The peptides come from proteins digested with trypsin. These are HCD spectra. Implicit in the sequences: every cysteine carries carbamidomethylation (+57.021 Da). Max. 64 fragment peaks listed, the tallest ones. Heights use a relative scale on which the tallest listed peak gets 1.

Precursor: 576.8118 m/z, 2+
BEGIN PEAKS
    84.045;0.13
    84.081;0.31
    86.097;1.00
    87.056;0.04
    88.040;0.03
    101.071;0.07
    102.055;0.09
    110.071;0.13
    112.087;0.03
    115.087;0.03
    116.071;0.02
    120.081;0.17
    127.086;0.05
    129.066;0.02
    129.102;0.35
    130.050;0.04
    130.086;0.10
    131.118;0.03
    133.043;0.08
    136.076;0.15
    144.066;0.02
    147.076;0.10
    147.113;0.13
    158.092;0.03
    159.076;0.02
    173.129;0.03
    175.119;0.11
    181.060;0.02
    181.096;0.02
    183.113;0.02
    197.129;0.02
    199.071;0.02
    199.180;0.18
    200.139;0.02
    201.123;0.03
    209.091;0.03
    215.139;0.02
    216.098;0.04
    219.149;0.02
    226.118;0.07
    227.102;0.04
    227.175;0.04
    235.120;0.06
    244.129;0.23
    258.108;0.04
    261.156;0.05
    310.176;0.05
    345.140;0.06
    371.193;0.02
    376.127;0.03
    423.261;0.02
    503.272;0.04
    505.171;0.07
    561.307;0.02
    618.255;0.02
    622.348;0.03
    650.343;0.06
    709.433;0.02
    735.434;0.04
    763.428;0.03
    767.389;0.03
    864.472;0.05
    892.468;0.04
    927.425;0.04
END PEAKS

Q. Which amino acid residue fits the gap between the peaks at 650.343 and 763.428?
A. Peak-to-peak difference 113.085; matches leucine or isoleucine (L/I), residue mass 113.084.

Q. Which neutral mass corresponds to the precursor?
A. It is 1151.609 Da, since (m/z − 1.00728) × 2 gives that value.

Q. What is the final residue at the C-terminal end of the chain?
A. The residue is lysine (K).

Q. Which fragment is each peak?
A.
y1 +K	147.113
y2 +N	261.156
b4	503.272
b5 +F	650.343
b6 +L	763.428
b7 +E	892.468
y1-18	129.102
y1-17	130.086
y2-17	244.129
a5	622.348
a6	735.434
a7	864.472
immonium E-18	84.045
immonium K-17	84.081
immonium L/I	86.097
immonium N	87.056
immonium Q	101.071
immonium E	102.055
immonium R-17	112.087
immonium F	120.081

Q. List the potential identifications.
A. RFQAFLENK
Certainty: almost certain

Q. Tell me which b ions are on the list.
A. b4, b5, b6 and b7.

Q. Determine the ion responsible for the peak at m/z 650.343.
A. The peak at m/z 650.343 is b5: the first 5 residues (RFQAF), charge 1+.

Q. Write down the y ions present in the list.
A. y1 and y2.

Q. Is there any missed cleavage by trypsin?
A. Missed after R1; count 1.